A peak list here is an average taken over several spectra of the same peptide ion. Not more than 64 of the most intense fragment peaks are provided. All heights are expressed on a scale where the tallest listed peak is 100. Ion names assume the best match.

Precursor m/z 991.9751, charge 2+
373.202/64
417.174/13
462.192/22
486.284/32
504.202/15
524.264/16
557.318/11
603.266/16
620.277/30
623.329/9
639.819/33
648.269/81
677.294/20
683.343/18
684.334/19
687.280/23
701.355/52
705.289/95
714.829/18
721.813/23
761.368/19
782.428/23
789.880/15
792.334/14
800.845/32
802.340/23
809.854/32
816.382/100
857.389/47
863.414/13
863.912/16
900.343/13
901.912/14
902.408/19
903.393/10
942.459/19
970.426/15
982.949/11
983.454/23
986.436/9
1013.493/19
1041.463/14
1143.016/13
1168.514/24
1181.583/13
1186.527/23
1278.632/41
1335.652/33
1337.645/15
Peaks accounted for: [(373.202, "y(3) +PEK"), (486.284, "y(4) +L"), (557.318, "y(5) +A"), (782.428, "y(8) +GPA"), (942.459, "y(9) +C(cam)"), (1013.493, "y(10) +A"), (1181.583, "y(12) +PA"), (1278.632, "y(13) +P"), (639.819, "y(13) 2+"), (1335.652, "y(14) +G"), (761.368, "y(15) 2+ +W"), (789.880, "y(16) 2+ +G"), (863.414, "y(17) 2+ +F"), (462.192, "b(5)"), (648.269, "b(6) +W"), (705.289, "b(7) +G"), (802.340, "b(8) +P"), (970.426, "b(10) +PA"), (1041.463, "b(11) +A"), (687.280, "b(7)-H2O"), (620.277, "a(6)"), (677.294, "a(7)"), (982.949, "prec-H2O 2+"), (983.454, "prec-NH3 2+"), (863.912, "y(17) 2+ 13C")]
Potential peptides:
- AADFGWGPPAAC(cam)GPAALPEK: 0.99
Modified residues: carbamidomethylation on C12
Calculated mass: 1981.9356 Da
Explained intensity: 56%
Bonds covered: 12 of 19

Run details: Origin (species): Zea mays. Which fragmentation method? CID.